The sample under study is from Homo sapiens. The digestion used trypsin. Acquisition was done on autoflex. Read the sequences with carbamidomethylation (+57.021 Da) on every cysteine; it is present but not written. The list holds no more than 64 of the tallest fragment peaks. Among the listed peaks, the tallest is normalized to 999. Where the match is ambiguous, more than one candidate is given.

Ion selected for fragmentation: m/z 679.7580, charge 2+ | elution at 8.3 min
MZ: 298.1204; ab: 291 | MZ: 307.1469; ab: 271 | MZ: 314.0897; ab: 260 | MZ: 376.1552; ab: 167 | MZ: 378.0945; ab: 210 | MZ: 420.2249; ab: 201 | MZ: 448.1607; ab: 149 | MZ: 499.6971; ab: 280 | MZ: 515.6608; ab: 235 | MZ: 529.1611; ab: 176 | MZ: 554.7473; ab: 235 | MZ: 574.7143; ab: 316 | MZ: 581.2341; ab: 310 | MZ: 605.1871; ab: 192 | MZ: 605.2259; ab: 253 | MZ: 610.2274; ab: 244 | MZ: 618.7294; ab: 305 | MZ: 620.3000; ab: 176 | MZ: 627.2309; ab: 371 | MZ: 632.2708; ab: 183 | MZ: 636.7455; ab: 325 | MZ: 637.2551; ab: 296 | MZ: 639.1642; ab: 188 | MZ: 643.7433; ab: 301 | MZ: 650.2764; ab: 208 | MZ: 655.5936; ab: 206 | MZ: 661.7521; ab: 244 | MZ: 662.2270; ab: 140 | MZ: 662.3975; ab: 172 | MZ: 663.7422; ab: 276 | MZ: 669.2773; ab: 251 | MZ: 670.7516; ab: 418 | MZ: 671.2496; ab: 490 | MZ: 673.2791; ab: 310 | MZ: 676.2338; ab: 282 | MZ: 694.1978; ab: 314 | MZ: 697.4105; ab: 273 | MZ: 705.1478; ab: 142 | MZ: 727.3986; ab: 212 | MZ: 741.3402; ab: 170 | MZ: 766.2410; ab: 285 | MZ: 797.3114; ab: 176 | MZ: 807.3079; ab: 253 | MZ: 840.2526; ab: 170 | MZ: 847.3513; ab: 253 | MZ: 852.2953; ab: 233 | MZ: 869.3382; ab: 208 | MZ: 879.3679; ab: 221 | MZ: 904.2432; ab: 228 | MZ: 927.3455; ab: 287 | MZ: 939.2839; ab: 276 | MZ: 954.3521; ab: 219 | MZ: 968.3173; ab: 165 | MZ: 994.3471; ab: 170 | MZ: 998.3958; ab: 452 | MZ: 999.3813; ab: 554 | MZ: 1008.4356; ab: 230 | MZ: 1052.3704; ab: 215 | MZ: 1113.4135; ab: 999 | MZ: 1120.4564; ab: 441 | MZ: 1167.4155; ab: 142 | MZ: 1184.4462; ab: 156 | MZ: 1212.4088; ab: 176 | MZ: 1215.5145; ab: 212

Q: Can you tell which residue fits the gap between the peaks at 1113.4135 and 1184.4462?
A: Gap: 71.0327 | Match: alanine (A) | Residue mass: 71.0371

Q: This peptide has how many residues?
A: The peptide is 12 residues long.

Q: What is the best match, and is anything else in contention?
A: SSADSNM[+15.9949]DDICK (prob. 99%)

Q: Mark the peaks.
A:
internal-M[+15.9949]DD	378.0945
y3	420.2249
b5	448.1607
y8++	499.6971
y11-H2O++	627.2309
y5-H2O	632.2708
y5	650.2764
precursor-H2O++	670.7516
precursor-NH3++	671.2496
y6	797.3114
y7-CH4SO	847.3513
b9	939.2839
y8	998.3958
b10	1052.3704
y9	1113.4135
y10-CH4SO	1120.4564
y10-NH3	1167.4155
y10	1184.4462
b11	1212.4088